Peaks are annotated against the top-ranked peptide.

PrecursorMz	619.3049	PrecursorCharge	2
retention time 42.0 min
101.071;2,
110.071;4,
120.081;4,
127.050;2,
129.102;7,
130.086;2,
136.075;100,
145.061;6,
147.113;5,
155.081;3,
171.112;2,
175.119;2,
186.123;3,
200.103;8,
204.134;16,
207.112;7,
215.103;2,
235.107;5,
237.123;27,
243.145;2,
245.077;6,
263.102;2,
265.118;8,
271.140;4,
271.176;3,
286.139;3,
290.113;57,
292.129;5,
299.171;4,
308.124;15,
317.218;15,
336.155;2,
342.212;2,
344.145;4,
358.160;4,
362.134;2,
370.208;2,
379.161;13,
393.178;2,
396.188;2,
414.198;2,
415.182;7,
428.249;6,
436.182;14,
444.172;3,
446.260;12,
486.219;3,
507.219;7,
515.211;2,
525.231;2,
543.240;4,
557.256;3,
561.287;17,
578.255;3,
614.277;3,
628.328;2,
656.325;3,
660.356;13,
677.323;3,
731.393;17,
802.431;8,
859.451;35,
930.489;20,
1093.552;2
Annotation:
y1	147.113
y2	204.134
y3	317.218
y4	446.260
y5	561.287
y6	660.356
y7	731.393
y8	802.431
y9	859.451
y10	930.489
y11	1093.552
b1	145.061
b2	308.124
b3	379.161
b4	436.182
b5	507.219
b6	578.255
b7	677.323
y1-H2O	129.102
y1-NH3	130.086
y2-H2O	186.123
y4-H2O	428.249
b2-H2O	290.113
internal AV	171.112
internal AGA	200.103
internal YA-CO	207.112
internal VD	215.103
internal YA	235.107
internal DE	245.077
internal AGAA	271.140
internal AVD	286.139
internal YAG	292.129
internal GAAV	299.171
internal VDE	344.145
internal DEL	358.160
internal AVDE	415.182
immonium Y	136.075
Putative IDs:
* [+43.0058]-TYAGAAVDELGK, secure, 99%
Modified residues: carbamylation on the N-terminus | Formula: C53H84N14O20 | Monoisotopic mass: 1236.5986 Da | Precursor mass error: -2.7 ppm | Share of listed intensity explained: 83% | Protein match: Phosphatidylethanolamine-binding protein 1 (PEBP1, P30086) | Taxon: Homo sapiens | Residues whose order the peaks leave open: none

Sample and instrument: Organism: Homo sapiens. The sample: clinical group: histologically normal; time: adult; material: liver; extract: basic reversed-phase peptide fractionation; method: basic reversed-phase fractionation, LTQ Orbitrap Velos; fraction: 13. The data were collected using HCD fragmentation.